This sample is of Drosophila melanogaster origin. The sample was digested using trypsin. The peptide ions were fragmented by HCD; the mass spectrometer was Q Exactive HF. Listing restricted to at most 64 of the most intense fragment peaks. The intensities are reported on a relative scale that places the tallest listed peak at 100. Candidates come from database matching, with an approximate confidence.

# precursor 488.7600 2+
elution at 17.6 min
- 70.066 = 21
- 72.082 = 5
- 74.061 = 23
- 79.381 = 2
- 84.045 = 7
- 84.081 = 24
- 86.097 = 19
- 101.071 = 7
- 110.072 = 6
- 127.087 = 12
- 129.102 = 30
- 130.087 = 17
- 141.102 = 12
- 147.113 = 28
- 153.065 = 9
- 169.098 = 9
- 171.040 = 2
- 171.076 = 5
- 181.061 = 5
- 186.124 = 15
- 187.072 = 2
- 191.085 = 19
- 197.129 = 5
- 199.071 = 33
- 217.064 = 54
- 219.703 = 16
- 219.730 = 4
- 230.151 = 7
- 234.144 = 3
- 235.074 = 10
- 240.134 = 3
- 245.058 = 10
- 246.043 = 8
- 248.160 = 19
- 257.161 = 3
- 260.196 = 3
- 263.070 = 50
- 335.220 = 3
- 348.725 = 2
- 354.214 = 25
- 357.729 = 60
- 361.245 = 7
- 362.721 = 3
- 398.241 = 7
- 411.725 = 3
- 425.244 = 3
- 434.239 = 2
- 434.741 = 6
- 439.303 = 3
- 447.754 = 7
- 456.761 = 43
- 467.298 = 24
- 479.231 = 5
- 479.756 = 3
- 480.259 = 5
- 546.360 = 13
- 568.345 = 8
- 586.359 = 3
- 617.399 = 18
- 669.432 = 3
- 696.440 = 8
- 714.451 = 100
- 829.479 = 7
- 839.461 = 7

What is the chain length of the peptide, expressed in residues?
8 residues in total.

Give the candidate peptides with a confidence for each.
#1 M[+15.9949]DPAK[+57.0215]ITK [0.90]

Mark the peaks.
[(147.11, "y1+"), (248.16, "y2+"), (361.25, "y3+"), (546.36, "y4+"), (617.40, "y5+"), (714.45, "y6+"), (357.73, "y6++"), (829.48, "y7+"), (263.07, "b2+"), (129.10, "y1-H2O+"), (130.09, "y1-NH3+"), (230.15, "y2-H2O+"), (696.44, "y6-H2O+"), (348.73, "y6-H2O++"), (199.07, "b2-CH4SO+"), (245.06, "b2-H2O+"), (235.07, "a2+"), (456.76, "parent-CH4SO++"), (479.76, "parent-H2O++"), (141.10, "internal-PA-CO"), (169.10, "internal-PA"), (257.16, "internal-AK[+57.0215]"), (354.21, "internal-PAK[+57.0215]"), (467.30, "internal-PAK[+57.0215]I"), (568.35, "internal-PAK[+57.0215]IT"), (70.07, "P immonium"), (74.06, "T immonium"), (84.08, "K-NH3 immonium"), (86.10, "L/I immonium")]

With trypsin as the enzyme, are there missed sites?
None present.

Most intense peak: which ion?
The peak at m/z 714.451 is y6+: the last 6 residues (PAKITK), charge 1+.

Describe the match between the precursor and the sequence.
The theoretical m/z is 488.7602, which gives an error of -0.5 ppm.